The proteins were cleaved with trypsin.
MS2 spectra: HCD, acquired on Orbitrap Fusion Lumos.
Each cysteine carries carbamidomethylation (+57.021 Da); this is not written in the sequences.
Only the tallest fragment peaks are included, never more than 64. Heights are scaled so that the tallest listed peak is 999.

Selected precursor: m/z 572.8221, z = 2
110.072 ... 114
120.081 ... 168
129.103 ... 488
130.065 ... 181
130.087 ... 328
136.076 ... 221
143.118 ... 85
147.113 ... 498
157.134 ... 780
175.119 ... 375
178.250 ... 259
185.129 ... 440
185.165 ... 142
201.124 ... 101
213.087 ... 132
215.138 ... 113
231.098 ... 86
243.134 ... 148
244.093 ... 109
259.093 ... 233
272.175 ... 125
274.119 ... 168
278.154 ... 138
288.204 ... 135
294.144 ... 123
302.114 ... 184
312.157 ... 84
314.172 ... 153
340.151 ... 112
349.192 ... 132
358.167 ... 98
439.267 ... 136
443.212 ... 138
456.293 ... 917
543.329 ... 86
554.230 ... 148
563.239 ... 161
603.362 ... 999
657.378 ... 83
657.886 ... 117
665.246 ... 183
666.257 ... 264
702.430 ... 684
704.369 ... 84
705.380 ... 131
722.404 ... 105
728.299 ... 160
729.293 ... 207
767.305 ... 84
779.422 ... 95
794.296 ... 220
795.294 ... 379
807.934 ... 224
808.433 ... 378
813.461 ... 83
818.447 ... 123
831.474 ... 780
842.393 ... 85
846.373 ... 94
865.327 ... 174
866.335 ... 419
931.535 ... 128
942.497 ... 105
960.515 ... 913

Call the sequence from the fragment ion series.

With m/z 572.8221 and charge 2+, the precursor has a neutral mass of 1143.630 Da.

Reading the y ions from the C-terminus, with water plus a proton (19.018) as the start:
y1 175.119: +156.101 = R
y2 288.204: +113.085 = L/I
y4 456.293: +168.089 = maybe A + P; order not shown
y5 603.362: +147.069 = F
y6 702.430: +99.068 = V
y7 831.474: +129.044 = E
y8 960.515: +129.041 = E
What remains between the final y ion and the whole peptide (MH+)? 184.12 = maybe A + L/I; order not shown

b ions read from the N-terminal end; the starting point is a proton (1.007):
b2 185.129: +184.122 = maybe A + L/I; order not shown
b3 314.172: +129.043 = E
b4 443.212: +129.040 = E

So far the sequence reads <184.122>EEVF<168.089>LR, with masses in place of the unread parts. Any L could be I.

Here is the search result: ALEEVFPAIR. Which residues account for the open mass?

184.122: AL, 184.121 by calculation
168.089: PA, 168.090 by calculation
The whole peptide comes to 1143.629 Da, against 1143.630 measured.

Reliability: 99%
Peak identities: 175.119 [y1]; 288.204 [y2]; 456.293 [y4]; 603.362 [y5]; 702.430 [y6]; 831.474 [y7]; 960.515 [y8]; 185.129 [b2]; 314.172 [b3]; 443.212 [b4]; 439.267 [y4-17]; 813.461 [y7-18]; 942.497 [y8-18]; 157.134 [a2]; 215.138 [internal LE-28]; 231.098 [internal EE-28]; 243.134 [internal LE]; 259.093 [internal EE]; 120.081 [immonium F]